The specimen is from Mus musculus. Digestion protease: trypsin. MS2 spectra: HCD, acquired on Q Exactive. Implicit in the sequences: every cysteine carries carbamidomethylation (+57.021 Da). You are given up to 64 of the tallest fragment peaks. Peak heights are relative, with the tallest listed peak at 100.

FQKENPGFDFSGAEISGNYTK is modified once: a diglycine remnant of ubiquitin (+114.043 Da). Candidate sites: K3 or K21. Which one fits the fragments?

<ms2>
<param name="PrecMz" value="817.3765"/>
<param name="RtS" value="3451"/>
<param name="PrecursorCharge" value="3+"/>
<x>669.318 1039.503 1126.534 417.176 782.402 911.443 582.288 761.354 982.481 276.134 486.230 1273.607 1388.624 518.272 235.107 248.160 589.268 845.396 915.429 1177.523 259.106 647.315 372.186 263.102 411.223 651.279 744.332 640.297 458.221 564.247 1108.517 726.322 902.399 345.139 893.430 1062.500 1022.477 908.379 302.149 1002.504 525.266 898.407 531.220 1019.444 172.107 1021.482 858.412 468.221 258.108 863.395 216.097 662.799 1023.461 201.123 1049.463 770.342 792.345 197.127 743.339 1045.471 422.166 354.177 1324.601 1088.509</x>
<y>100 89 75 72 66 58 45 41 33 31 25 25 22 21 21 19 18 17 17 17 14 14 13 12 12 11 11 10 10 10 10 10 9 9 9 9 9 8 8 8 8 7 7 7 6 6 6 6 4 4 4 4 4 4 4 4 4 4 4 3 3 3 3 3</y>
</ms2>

y6 at 669.318, y10 at 1039.503 and y11 at 1126.534 can be explained by K3 but not by K21. It is on K3, making the peptide FQK[+114.0429]ENPGFDFSGAEISGNYTK.

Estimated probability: 99%
What each peak is: 201.123 -> internal-IS, 216.097 -> internal-SGA, 235.107 -> internal-FS, 248.160 -> y2, 258.108 -> internal-GAE, 259.106 -> b2-NH3, 263.102 -> internal-FD, 276.134 -> b2, 302.149 -> internal-PGF, 345.139 -> internal-SGAE, 354.177 -> internal-K[+114.0429]E-H2O, 372.186 -> internal-K[+114.0429]E, 411.223 -> y3, 417.176 -> internal-PGFD, 422.166 -> internal-SGNY, 458.221 -> b7++, 468.221 -> internal-K[+114.0429]EN-H2O, 486.230 -> internal-K[+114.0429]EN, 518.272 -> b3, 525.266 -> y4, 564.247 -> internal-PGFDF, 582.288 -> y5, 589.268 -> b9++, 647.315 -> b4, 651.279 -> internal-PGFDFS, 662.799 -> b10++, 669.318 -> y6, 743.339 -> b5-H2O, 744.332 -> b5-NH3, 761.354 -> b5, 770.342 -> b13++, 782.402 -> y7, 845.396 -> y16++, 858.412 -> b6, 893.430 -> y8-H2O, 898.407 -> b7-NH3, 911.443 -> y8, 915.429 -> b7, 982.481 -> y9, 1021.482 -> y10-H2O, 1022.477 -> y10-NH3, 1039.503 -> y10, 1045.471 -> b8-NH3, 1062.500 -> b8, 1108.517 -> y11-H2O, 1126.534 -> y11, 1177.523 -> b9, 1273.607 -> y12, 1324.601 -> b10, 1388.624 -> y13